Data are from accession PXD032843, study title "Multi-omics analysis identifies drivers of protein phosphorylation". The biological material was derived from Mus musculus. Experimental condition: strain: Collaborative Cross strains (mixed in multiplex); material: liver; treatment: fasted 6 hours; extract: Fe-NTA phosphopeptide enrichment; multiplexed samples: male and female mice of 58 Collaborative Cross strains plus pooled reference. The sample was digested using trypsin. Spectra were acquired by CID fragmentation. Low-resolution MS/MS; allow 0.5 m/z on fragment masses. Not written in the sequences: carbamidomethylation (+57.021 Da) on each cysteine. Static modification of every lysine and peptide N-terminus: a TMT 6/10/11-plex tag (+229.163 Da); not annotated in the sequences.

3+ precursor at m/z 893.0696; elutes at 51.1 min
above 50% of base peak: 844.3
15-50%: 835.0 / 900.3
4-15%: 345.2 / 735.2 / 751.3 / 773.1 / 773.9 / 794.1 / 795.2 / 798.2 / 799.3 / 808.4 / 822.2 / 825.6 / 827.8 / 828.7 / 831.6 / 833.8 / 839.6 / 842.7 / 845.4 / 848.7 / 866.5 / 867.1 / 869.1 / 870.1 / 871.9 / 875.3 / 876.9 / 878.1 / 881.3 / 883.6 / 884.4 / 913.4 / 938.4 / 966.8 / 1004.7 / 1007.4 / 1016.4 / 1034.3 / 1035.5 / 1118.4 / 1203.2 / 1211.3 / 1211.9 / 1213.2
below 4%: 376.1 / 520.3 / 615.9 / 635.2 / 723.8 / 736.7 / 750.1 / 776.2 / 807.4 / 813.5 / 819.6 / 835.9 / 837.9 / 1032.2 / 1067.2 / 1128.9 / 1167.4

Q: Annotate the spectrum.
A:
y11(2+)	799.3
y14(2+) +EDS[+79.9663]	1004.7
b1 +D	345.2
b7	913.4
b12(2+)	822.2
y12-98(2+)	833.8
y18-98(2+)	1118.4
b13-98(2+)	837.9
b15-98(2+)	966.8
b17-98(2+)	1067.2

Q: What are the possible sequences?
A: DGPLGEDS[+79.9663]ERYDEEEEAAK (0.99)

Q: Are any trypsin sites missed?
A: 1 skipped, after R10.